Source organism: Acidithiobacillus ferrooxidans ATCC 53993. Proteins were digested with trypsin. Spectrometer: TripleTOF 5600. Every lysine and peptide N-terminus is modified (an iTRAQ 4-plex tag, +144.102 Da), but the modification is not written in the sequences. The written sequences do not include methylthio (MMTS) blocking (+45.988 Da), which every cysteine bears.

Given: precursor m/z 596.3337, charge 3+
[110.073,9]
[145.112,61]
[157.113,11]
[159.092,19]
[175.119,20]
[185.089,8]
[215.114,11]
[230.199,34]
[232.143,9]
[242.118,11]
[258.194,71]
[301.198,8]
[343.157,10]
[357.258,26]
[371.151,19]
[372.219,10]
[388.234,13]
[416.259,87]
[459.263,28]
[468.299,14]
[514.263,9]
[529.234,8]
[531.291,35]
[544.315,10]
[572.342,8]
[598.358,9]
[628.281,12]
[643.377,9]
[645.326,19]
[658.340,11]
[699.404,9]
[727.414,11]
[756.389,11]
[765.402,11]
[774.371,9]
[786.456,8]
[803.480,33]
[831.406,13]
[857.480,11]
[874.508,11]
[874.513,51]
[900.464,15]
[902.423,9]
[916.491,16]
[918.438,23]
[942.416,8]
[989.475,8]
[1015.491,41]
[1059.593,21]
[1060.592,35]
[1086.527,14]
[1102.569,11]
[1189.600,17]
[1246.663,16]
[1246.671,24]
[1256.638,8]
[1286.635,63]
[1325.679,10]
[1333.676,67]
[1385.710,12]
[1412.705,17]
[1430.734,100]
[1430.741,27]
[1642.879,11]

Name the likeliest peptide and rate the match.
LVPSGEWAKDAIGR (99%)

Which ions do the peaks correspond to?
ion	m/z
y4	416.259
b1	258.194
y11	1333.676
y7	874.513
y5	531.291
y8	1060.592
a1	230.199
y6	803.480
internal-AKD	459.263
y12	1430.741
b2	357.258
y1	175.119
imm(W)	159.092
internal-PSGE	371.151
y12-H2O	1412.705
y10	1246.663
b6	727.414
y13-H2O^2	756.389
y2-NH3	215.114
y7-NH3	857.480
y13^2	765.402
y11-H2O^2	658.340
y2	232.143
y5-NH3	514.263
b5	598.358
y6-NH3	786.456
internal-PS	185.089

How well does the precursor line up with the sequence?
Theoretical m/z 596.3400; mass error -10.5 ppm.

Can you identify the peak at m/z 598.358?
m/z 598.358 corresponds to b5, i.e. the first 5 residues (LVPSG), charge 1+.